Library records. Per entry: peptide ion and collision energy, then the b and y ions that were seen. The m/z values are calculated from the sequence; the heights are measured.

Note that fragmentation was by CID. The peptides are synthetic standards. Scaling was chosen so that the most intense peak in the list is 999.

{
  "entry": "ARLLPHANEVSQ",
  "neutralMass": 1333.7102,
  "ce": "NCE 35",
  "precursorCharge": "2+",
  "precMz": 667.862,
  "mz_values": [551.37, 454.31, 501.78, 594.83, 881.41, 1101.62, 688.43, 759.46, 1002.55, 1188.65, 234.11, 576.26, 647.30, 437.26, 554.29, 873.51, 341.23, 632.34, 784.36, 462.22, 994.50, 1107.58, 228.15, 333.18, 344.72, 380.23, 441.21],
  "intensity_values": [999, 699, 699, 669, 629, 280, 250, 210, 130, 100, 90, 90, 90, 80, 80, 80, 70, 70, 40, 30, 30, 30, 20, 20, 20, 10, 10],
  "label": ["b5", "b4", "b9(2+)", "b11(2+)", "y8", "b10", "b6", "b7", "b9", "b11", "y2", "y5", "y6", "b8(2+)", "y10(2+)", "b8", "b3", "y11(2+)", "y7", "y4", "y9", "y10", "b2", "y3", "b6(2+)", "b7(2+)", "y8(2+)"]
}

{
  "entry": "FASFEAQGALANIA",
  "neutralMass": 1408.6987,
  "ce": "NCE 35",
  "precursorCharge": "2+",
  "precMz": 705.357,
  "mz_values": [1022.49, 909.41, 1207.57, 781.35, 1093.53, 629.36, 501.30, 582.26, 653.29, 757.42, 828.46, 388.22, 317.18, 572.34, 957.50, 838.37],
  "intensity_values": [999, 916, 916, 832, 750, 666, 583, 416, 416, 416, 416, 250, 167, 167, 167, 83],
  "label": ["b10", "b9", "b12", "b7", "b11", "y7", "y5", "b5", "b6", "y8", "y9", "y4", "y3", "y6", "y10", "b8"]
}

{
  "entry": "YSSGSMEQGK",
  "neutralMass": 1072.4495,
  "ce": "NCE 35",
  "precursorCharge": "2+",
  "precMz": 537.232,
  "mz_values": [823.36, 251.10, 736.33, 910.39, 592.28, 679.31, 412.18, 461.24, 870.33, 204.13, 332.19, 482.19, 455.70, 613.23, 742.27, 395.16],
  "intensity_values": [999, 232, 221, 128, 105, 105, 81, 81, 46, 35, 35, 35, 23, 23, 23, 12],
  "label": ["y8", "b2", "y7", "y9", "y5", "y6", "y8(2+)", "y4", "b8", "y2", "y3", "b5", "y9(2+)", "b6", "b7", "b4"]
}

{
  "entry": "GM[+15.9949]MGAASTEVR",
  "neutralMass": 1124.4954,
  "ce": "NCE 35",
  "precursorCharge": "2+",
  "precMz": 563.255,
  "mz_values": [535.20, 662.35, 921.45, 790.41, 591.31, 464.16, 504.28, 951.39, 733.38, 403.23, 205.06, 461.23, 336.10, 175.12, 274.19, 622.23, 852.32, 393.13, 723.28, 367.20, 395.71],
  "intensity_values": [999, 869, 829, 789, 709, 430, 340, 300, 270, 200, 190, 180, 170, 150, 140, 110, 110, 100, 80, 20, 20],
  "label": ["b6", "y6", "y9", "y8", "y5", "b5", "y4", "b10", "y7", "y3", "b2", "y9(2+)", "b3", "y1", "y2", "b7", "b9", "b4", "b8", "y7(2+)", "y8(2+)"]
}

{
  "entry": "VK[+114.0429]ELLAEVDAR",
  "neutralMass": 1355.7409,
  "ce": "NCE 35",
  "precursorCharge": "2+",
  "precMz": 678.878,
  "mz_values": [660.33, 1015.54, 773.42, 886.50, 246.16, 697.42, 589.29, 629.34, 1111.60, 471.26, 584.34, 556.30, 768.46, 342.21, 460.25, 996.57, 897.50, 361.18, 591.82, 508.27, 1182.64, 498.79, 295.15, 387.21, 443.75],
  "intensity_values": [999, 849, 440, 430, 340, 310, 300, 300, 270, 260, 240, 200, 190, 160, 160, 140, 130, 100, 50, 40, 40, 20, 10, 10, 10],
  "label": ["y6", "y9", "y7", "y8", "y2", "b5", "y5", "y10(2+)", "b9", "b3", "b4", "b9(2+)", "b6", "b2", "y4", "b8", "b7", "y3", "b10(2+)", "y9(2+)", "b10", "b8(2+)", "y5(2+)", "y7(2+)", "y8(2+)"]
}

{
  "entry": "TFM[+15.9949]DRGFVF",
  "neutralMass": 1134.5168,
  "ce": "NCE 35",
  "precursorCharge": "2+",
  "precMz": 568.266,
  "mz_values": [485.73, 970.45, 871.38, 887.41, 265.15, 436.19, 166.09, 249.12, 667.29, 740.37, 412.22, 444.21, 517.74, 724.31, 511.19, 625.35, 469.24],
  "intensity_values": [999, 559, 509, 300, 200, 140, 90, 70, 70, 70, 40, 40, 40, 30, 20, 20, 10],
  "label": ["b8(2+)", "b8", "b7", "y7", "y2", "b7(2+)", "y1", "b2", "b5", "y6", "y3", "y7(2+)", "y8(2+)", "b6", "b4", "y5", "y4"]
}

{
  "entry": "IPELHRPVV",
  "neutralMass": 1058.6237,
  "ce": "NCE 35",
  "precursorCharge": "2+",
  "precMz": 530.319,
  "mz_values": [473.78, 607.37, 471.78, 470.31, 720.45, 849.49, 340.19, 425.25, 746.43, 314.21, 453.27, 590.33, 211.14, 304.19, 360.73, 946.55],
  "intensity_values": [999, 160, 130, 90, 80, 80, 60, 60, 60, 40, 30, 30, 20, 20, 20, 20],
  "label": ["y8(2+)", "y5", "b8(2+)", "y4", "y6", "y7", "b3", "y7(2+)", "b6", "y3", "b4", "b5", "b2", "y5(2+)", "y6(2+)", "y8"]
}

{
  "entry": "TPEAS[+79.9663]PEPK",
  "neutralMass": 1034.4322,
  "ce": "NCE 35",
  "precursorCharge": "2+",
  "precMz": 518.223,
  "mz_values": [470.26, 467.70, 244.17, 792.28, 419.17, 708.30, 199.11, 566.19, 637.26, 837.34, 328.15, 399.19, 373.21, 663.24, 934.39],
  "intensity_values": [999, 569, 400, 360, 140, 80, 70, 70, 50, 50, 40, 30, 20, 10, 10],
  "label": ["y4", "y8(2+)", "y2", "b7", "y7(2+)", "y6", "b2", "b5", "y5", "y7", "b3", "b4", "y3", "b6", "y8"]
}

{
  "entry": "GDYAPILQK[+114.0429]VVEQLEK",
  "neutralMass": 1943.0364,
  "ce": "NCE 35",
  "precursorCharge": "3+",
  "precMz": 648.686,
  "mz_values": [769.45, 804.97, 407.16, 886.50, 336.12, 389.24, 745.41, 600.32, 543.81, 664.38, 550.79, 607.84, 617.29, 844.48, 899.47, 517.30, 720.92, 730.38, 834.95, 858.44],
  "intensity_values": [999, 220, 130, 130, 100, 90, 60, 50, 30, 30, 20, 20, 20, 20, 20, 10, 10, 10, 10, 10],
  "label": ["y12(2+)", "y13(2+)", "b4", "y14(2+)", "b3", "y3", "y6", "b10(2+)", "y8(2+)", "y10(2+)", "b9(2+)", "y9(2+)", "b6", "y7", "b15(2+)", "y4", "y11(2+)", "b7", "b14(2+)", "b8"]
}

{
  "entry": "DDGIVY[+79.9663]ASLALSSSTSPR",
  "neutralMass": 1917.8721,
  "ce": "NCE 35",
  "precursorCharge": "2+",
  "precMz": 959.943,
  "mz_values": [721.35, 905.47, 834.43, 634.32, 1198.54, 1085.46, 1105.58, 902.43, 1018.55, 1176.62, 1419.65, 359.20, 547.28, 1014.42, 901.33, 814.30, 743.26, 759.86, 816.41, 1285.57, 460.25, 1518.72, 401.17, 500.24, 272.17, 288.08, 1459.64, 1560.68, 710.33, 1372.60, 1631.80, 1647.71],
  "intensity_values": [999, 739, 559, 420, 350, 330, 280, 200, 190, 190, 190, 180, 170, 170, 150, 140, 110, 110, 100, 100, 80, 80, 70, 60, 50, 40, 30, 30, 20, 20, 20, 20],
  "label": ["y7", "y9", "y8", "y6", "b11", "b10", "y11", "y17(2+)", "y10", "y12", "y13", "y3", "y5", "b9", "b8", "b7", "b6", "y14(2+)", "y15(2+)", "b12", "y4", "y14", "b4", "b5", "y2", "b3", "b14", "b15", "y13(2+)", "b13", "y15", "b16"]
}

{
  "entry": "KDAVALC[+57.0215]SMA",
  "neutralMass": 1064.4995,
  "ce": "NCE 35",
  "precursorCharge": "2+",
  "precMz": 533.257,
  "mz_values": [598.36, 468.16, 488.73, 414.23, 485.27, 652.28, 758.39, 581.24, 845.42, 308.13, 423.21, 976.46, 244.13, 751.35, 221.10, 315.17, 379.70, 822.38],
  "intensity_values": [999, 889, 679, 589, 370, 370, 360, 290, 290, 110, 80, 80, 70, 70, 60, 50, 20, 20],
  "label": ["b6", "y4", "b9(2+)", "b4", "b5", "y6", "b7", "y5", "b8", "y3", "b8(2+)", "b9", "b2", "y7", "y2", "b3", "b7(2+)", "y8"]
}